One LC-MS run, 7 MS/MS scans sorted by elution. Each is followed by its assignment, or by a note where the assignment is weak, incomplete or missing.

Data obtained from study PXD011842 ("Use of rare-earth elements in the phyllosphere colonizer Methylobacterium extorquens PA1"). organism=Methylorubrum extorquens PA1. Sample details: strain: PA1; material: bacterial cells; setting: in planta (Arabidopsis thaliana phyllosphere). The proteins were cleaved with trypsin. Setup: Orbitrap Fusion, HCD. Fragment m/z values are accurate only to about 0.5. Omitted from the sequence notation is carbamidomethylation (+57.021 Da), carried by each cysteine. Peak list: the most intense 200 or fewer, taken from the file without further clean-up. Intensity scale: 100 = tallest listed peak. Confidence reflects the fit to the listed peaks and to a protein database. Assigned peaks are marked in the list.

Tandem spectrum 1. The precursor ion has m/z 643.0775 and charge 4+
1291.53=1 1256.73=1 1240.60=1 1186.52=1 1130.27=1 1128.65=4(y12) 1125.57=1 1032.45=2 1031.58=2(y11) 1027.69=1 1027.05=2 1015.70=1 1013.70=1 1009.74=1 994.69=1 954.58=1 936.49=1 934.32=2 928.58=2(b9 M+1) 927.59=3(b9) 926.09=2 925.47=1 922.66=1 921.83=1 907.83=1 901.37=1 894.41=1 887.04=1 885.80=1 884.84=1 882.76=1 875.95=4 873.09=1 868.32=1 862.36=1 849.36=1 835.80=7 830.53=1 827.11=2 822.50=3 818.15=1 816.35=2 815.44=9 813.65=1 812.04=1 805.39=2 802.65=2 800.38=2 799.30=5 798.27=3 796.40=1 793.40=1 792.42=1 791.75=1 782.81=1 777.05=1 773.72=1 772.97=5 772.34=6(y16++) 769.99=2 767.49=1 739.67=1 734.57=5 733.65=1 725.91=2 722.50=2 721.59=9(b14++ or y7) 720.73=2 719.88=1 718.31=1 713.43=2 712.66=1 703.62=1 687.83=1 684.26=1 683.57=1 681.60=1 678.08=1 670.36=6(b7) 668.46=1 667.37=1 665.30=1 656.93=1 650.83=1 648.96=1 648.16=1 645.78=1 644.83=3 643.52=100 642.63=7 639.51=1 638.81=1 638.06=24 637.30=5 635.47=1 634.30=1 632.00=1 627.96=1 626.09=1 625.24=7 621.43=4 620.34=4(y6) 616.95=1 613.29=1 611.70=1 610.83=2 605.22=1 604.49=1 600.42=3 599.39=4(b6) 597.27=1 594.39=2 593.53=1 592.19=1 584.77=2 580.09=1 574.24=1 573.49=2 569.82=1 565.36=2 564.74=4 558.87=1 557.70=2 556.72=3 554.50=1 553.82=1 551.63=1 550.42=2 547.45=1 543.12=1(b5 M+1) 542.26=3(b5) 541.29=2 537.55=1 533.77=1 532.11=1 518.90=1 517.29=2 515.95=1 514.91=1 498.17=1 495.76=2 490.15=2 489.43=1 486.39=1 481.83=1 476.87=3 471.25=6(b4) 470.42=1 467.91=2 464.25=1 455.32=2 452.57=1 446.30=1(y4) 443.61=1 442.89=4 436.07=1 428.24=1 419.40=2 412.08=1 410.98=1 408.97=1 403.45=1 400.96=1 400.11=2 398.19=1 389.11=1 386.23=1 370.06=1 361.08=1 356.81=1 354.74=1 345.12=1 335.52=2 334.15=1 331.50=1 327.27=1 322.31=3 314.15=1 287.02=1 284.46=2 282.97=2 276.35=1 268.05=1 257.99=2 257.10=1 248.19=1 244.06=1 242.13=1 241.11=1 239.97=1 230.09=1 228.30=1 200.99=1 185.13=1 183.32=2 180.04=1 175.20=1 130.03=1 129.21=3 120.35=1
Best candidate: RLNSAGAEQVTGKEPPGGVTSSN(+0.98)SPK (95%)
Chemical formula: C106H177N33O41
Precursor error: +1.1 ppm
Share of listed intensity explained: 11%
Neutral mass: 2568.281 Da

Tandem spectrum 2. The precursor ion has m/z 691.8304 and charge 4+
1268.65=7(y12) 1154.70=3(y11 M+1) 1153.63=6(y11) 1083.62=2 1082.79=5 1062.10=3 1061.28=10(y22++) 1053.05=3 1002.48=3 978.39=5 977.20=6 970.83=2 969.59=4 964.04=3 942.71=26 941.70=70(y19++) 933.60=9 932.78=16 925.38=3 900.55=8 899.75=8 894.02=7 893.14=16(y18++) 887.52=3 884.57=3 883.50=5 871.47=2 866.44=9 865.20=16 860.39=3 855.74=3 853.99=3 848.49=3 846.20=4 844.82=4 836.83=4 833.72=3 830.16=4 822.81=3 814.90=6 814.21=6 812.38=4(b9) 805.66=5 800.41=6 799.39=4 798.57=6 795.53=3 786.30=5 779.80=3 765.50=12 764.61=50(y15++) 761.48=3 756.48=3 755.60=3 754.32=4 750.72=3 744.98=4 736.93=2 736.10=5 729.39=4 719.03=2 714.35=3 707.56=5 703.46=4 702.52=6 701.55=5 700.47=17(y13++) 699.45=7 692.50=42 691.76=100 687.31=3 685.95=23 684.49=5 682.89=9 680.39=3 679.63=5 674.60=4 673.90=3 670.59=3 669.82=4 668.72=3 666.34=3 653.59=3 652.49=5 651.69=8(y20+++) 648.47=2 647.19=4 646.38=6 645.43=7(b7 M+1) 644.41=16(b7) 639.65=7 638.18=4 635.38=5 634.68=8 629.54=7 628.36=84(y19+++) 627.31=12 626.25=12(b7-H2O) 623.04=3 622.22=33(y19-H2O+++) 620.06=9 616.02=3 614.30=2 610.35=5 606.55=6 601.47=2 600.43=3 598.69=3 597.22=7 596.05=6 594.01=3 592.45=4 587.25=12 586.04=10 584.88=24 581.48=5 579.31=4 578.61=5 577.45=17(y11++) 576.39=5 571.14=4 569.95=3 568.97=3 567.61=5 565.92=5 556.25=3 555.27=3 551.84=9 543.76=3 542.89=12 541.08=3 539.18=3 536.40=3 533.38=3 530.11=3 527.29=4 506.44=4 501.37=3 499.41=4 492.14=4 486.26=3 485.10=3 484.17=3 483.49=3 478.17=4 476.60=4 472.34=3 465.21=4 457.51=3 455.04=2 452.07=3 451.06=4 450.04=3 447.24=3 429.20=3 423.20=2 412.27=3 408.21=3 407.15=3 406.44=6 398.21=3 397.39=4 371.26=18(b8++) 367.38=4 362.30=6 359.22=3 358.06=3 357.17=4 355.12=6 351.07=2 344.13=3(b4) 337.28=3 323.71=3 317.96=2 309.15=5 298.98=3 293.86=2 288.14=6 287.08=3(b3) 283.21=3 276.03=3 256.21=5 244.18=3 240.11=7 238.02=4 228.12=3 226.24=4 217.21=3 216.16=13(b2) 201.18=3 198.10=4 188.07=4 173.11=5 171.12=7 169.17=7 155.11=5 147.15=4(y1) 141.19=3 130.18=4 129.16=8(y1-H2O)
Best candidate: NTAGGDQPAAPGTVGAMN(+0.98)AAGHDQKLGEK (98%)
Chemical formula: C113H182N36O43S
Precursor error: +1.5 ppm
Share of listed intensity explained: 29%
From protein: Exopolysaccharide production protein YjbE (BK022_15175, A0A1S1P7Y3)
Location: 94-122
Neutral mass: 2763.292 Da

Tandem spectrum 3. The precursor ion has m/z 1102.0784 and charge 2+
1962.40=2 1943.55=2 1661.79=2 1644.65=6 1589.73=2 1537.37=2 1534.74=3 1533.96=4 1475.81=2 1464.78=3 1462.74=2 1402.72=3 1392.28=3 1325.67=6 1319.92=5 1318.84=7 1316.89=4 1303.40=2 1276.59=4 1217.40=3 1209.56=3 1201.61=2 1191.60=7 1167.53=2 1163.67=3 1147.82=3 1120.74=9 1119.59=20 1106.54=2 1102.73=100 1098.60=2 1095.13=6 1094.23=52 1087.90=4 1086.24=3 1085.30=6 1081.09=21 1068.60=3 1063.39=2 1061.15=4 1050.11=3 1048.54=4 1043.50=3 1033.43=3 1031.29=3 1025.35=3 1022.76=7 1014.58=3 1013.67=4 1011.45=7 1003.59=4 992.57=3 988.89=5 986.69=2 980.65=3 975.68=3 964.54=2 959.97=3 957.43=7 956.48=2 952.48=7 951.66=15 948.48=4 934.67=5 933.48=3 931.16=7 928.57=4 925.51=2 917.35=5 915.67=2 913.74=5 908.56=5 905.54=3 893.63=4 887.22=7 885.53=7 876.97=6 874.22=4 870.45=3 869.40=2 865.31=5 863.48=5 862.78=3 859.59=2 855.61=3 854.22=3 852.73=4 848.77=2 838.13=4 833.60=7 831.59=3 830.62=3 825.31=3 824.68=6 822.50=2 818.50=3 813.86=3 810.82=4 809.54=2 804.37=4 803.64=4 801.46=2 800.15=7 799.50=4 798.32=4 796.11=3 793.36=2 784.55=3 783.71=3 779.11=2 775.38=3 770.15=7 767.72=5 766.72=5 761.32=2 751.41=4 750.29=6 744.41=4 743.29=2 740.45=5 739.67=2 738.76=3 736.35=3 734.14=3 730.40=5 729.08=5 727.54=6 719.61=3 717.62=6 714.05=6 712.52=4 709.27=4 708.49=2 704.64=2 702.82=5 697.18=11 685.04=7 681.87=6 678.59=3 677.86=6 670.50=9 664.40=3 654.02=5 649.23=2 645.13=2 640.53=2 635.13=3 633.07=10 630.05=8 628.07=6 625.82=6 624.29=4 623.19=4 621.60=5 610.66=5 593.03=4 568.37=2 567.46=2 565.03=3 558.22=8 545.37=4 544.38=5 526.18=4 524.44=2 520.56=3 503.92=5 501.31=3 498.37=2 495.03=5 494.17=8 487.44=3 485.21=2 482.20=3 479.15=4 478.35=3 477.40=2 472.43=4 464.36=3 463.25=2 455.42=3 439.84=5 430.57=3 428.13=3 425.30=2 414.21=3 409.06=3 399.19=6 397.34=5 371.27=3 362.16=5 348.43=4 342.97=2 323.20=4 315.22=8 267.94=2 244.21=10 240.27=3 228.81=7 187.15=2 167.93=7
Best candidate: no peptide assigned
Neutral mass: 2202.142 Da

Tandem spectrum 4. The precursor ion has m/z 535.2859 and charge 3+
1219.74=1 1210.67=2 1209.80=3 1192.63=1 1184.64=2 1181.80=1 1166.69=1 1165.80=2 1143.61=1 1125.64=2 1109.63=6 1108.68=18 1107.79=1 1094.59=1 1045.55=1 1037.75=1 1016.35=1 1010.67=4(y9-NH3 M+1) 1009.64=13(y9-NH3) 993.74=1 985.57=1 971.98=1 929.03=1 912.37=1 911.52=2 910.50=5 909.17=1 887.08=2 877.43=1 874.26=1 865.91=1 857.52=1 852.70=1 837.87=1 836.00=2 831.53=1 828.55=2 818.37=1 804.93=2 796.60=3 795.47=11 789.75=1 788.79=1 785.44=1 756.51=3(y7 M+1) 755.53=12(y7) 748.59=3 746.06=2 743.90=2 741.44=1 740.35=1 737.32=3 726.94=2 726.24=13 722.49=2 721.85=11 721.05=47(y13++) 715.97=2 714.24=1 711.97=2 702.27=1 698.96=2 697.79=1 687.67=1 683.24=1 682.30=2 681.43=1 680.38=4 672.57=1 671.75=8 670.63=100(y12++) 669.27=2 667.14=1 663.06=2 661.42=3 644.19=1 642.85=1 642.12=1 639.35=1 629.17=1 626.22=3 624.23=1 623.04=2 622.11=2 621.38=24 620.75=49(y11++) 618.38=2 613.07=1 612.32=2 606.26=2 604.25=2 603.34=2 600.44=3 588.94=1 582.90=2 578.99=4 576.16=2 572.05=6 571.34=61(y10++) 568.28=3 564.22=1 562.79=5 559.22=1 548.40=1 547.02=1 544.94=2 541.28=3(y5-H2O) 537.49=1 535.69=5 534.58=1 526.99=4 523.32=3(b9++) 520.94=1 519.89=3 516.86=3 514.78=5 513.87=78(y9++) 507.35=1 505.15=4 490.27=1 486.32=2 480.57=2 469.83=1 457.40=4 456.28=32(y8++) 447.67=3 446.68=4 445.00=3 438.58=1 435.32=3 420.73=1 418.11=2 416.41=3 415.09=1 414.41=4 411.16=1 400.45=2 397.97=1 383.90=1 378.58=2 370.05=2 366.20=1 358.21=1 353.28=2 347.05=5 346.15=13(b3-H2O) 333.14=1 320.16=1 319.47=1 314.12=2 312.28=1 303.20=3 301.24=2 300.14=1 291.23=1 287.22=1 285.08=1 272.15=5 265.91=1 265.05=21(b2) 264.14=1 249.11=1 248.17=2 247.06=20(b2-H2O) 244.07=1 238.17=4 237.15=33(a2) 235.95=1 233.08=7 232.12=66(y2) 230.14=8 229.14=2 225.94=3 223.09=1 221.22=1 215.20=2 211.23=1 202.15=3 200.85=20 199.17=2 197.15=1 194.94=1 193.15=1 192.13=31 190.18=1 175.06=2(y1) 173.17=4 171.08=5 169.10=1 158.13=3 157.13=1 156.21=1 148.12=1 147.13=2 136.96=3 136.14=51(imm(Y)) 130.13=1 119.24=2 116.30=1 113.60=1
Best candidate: YTVVN(+0.98)DRPVLVDGR (99%)
Chemical formula: C70H114N20O23
Precursor error: -0.4 ppm
Share of listed intensity explained: 56%
From protein: DUF1236 domain-containing protein (BK022_06895, A0A1S1P7H2)
Location: 116-129
Neutral mass: 1602.836 Da

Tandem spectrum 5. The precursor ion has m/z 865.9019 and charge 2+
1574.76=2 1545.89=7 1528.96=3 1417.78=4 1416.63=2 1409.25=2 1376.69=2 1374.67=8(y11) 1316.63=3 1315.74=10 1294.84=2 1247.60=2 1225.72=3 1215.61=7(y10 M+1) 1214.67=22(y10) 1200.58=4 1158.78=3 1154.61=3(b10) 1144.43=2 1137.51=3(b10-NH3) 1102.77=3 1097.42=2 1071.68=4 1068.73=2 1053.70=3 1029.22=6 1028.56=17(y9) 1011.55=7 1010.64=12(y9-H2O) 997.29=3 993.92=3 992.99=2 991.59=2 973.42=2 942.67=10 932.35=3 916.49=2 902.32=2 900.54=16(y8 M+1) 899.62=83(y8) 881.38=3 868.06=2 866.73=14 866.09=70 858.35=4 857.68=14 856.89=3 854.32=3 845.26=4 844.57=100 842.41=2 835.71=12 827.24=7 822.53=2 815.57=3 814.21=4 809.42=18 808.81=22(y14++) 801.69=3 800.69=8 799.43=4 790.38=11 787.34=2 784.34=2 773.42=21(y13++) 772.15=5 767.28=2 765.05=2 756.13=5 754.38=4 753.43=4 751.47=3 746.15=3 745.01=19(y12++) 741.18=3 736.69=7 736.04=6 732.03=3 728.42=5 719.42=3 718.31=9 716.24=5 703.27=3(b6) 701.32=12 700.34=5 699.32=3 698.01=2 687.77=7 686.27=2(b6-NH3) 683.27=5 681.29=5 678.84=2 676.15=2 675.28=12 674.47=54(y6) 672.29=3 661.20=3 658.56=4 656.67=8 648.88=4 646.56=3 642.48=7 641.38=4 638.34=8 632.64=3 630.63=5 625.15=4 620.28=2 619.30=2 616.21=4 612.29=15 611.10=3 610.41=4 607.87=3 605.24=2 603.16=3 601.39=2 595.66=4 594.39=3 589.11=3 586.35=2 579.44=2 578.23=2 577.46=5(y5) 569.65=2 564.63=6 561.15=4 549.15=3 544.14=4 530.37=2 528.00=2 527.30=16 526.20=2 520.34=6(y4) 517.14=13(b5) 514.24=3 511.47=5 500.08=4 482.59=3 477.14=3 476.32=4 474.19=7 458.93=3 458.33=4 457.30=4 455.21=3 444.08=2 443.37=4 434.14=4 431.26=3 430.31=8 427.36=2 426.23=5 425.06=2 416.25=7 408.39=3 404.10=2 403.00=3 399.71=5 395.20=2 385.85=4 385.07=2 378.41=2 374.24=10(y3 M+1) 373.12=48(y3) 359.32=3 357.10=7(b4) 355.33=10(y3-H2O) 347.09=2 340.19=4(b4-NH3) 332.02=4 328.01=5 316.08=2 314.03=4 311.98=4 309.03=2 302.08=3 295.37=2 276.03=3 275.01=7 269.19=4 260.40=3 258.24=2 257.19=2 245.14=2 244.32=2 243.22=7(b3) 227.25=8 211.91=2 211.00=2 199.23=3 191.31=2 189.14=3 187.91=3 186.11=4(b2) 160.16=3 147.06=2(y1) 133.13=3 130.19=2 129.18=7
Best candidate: (+43.01)-AAGNCWEPKPGFPEK (85%)
Chemical formula: C77H111N21O23S
Precursor error: +0.6 ppm
Share of listed intensity explained: 32%
Neutral mass: 1729.789 Da

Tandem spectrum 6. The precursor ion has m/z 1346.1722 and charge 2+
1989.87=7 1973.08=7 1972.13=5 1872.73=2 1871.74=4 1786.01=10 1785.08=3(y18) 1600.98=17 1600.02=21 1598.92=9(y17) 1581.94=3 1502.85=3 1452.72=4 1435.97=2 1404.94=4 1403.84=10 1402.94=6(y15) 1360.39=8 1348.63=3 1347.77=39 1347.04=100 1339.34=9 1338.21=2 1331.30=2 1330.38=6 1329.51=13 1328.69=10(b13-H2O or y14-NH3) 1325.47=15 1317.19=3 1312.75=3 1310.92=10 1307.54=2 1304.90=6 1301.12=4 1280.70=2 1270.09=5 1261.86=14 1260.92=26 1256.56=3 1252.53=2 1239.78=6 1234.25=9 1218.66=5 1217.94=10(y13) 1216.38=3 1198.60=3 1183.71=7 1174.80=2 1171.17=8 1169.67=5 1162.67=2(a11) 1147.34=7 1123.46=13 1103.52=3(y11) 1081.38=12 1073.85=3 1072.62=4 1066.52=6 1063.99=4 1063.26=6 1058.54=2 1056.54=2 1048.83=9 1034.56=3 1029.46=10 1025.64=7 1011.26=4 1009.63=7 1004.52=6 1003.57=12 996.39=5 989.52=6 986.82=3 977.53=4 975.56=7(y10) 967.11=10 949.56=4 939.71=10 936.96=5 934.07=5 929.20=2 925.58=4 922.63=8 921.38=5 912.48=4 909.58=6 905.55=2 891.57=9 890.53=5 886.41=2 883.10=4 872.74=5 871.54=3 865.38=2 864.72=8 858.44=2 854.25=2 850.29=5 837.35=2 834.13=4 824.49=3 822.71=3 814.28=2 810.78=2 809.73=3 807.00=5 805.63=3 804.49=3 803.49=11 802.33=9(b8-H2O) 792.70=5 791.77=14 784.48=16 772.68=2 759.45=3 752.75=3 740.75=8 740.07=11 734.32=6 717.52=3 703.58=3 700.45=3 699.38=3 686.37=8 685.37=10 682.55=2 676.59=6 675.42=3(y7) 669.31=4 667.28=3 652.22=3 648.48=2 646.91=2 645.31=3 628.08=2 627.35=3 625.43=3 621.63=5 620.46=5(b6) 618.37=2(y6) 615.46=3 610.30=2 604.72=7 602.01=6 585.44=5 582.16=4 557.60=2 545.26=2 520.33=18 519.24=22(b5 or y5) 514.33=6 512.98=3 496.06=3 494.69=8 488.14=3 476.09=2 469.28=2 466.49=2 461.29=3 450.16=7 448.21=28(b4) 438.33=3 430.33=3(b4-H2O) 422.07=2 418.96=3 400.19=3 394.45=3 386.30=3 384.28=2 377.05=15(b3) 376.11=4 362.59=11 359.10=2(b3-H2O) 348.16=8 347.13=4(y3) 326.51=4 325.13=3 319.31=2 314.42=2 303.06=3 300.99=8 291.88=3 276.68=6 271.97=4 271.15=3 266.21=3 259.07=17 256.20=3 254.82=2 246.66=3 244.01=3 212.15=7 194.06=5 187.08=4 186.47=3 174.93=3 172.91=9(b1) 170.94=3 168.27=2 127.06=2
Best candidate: (+43.01)-EFGAATTVSWPVGQGGKGNEGVTATVK (40%)
Neutral mass: 2690.330 Da

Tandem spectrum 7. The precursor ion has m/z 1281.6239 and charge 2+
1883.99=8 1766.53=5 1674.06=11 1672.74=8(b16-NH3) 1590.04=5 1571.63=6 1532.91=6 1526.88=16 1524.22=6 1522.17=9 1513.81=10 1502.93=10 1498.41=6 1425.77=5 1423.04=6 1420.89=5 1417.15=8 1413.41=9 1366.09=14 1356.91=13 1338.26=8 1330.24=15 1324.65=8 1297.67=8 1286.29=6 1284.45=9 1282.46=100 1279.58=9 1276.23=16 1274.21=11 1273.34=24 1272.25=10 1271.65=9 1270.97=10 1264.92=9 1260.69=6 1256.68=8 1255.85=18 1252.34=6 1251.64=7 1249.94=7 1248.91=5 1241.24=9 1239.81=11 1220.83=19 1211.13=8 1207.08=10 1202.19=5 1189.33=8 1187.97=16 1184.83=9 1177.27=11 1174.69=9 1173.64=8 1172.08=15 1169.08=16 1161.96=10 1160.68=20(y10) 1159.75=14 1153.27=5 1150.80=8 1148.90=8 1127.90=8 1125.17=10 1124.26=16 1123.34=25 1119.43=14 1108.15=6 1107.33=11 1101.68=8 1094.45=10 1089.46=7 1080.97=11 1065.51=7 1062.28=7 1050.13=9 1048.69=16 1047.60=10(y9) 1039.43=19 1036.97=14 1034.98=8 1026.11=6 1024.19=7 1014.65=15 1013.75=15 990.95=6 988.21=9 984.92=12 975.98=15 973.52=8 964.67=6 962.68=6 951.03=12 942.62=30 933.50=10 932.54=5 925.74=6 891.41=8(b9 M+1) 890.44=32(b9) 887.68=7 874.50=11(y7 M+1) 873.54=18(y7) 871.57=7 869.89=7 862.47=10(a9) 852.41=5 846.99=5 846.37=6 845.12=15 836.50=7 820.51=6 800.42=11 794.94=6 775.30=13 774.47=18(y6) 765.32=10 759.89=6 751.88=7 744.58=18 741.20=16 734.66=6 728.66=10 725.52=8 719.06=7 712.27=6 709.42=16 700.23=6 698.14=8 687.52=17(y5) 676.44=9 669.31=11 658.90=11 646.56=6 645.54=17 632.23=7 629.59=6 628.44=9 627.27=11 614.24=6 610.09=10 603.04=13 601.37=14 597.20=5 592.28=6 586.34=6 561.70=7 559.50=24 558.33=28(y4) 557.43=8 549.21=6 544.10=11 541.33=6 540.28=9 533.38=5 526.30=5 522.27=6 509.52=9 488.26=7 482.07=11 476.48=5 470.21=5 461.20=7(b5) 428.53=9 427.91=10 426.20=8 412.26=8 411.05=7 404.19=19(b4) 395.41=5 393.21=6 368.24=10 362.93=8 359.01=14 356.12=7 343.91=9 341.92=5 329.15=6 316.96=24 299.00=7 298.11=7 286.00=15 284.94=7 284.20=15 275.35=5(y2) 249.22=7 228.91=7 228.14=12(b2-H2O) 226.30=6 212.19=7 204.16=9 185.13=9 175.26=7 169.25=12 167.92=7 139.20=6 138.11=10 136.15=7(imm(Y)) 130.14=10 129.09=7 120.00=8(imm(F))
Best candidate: (+43.01)-SDASGTTNIFTTYLSSVSEPWKK (90%)
Chemical formula: C113H172N28O40
Precursor error: +1.8 ppm
Share of listed intensity explained: 12%
Neutral mass: 2561.233 Da